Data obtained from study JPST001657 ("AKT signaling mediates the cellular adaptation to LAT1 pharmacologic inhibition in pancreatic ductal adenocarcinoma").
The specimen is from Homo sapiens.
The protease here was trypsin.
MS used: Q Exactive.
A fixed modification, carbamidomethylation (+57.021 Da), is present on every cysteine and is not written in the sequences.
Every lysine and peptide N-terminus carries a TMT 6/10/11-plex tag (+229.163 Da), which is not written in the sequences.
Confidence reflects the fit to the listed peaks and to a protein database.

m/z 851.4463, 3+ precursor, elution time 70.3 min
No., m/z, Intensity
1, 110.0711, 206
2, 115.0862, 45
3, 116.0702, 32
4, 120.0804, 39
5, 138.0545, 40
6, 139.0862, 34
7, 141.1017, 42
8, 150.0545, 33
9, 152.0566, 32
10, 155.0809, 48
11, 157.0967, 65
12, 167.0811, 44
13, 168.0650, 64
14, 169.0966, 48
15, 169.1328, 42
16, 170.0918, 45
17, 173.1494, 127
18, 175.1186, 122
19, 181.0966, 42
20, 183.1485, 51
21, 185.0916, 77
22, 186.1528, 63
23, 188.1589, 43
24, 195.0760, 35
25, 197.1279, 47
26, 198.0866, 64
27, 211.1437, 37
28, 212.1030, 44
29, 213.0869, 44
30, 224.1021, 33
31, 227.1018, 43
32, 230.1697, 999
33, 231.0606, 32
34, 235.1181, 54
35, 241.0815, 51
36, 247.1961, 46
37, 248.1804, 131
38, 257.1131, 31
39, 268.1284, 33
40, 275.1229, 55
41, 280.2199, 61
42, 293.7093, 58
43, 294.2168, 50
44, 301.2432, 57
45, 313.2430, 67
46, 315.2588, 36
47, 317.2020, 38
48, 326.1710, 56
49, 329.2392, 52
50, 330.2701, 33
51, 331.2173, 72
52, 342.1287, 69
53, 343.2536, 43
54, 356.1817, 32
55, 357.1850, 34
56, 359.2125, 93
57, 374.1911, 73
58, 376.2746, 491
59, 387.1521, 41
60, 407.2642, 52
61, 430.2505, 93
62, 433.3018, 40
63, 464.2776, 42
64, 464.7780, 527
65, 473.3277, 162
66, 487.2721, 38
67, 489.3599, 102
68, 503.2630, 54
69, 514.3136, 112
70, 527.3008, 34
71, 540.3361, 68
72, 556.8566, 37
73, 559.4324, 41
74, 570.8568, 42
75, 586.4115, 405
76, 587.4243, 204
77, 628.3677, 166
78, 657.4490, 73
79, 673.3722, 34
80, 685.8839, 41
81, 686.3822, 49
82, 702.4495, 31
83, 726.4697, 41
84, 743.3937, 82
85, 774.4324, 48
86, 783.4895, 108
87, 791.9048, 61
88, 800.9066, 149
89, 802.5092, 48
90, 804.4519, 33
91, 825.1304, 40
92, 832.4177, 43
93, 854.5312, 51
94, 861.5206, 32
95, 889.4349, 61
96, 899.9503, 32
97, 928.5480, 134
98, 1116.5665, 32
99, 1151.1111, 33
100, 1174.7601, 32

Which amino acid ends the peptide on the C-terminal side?
Residue: lysine (K).

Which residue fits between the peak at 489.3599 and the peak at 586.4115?
Here the gap is 97.0516, a match for proline (P) with its residue mass of 97.0528.

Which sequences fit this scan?
* KPEDVLDDDDAGS(ph)APLK 0.90

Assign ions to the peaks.
230.1697 cleaved tag
293.7093 y_3++
294.2168 b_1++
342.1287 internal PED
376.2746 y_1
407.2642 b_3++
464.7780 b_4++
489.3599 y_2
514.3136 b_5++
559.4324 a_1
570.8568 b_6++
586.4115 y_3
587.4243 b_1
628.3677 b_7++
657.4490 y_4
685.8839 b_8++
686.3822 b_8++ iso1
726.4697 y_5-H3PO4
743.3937 b_9++
783.4895 y_6-H3PO4
791.9048 b_10-H2O++
800.9066 b_10++
854.5312 y_7-H3PO4
928.5480 b_4

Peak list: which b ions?
b1, b3, b4, b5, b6, b7, b8, b9 and b10.

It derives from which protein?
Basigin (BSG, P35613), residues 350 to 366.

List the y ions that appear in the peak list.
y1, y2, y3 and y4.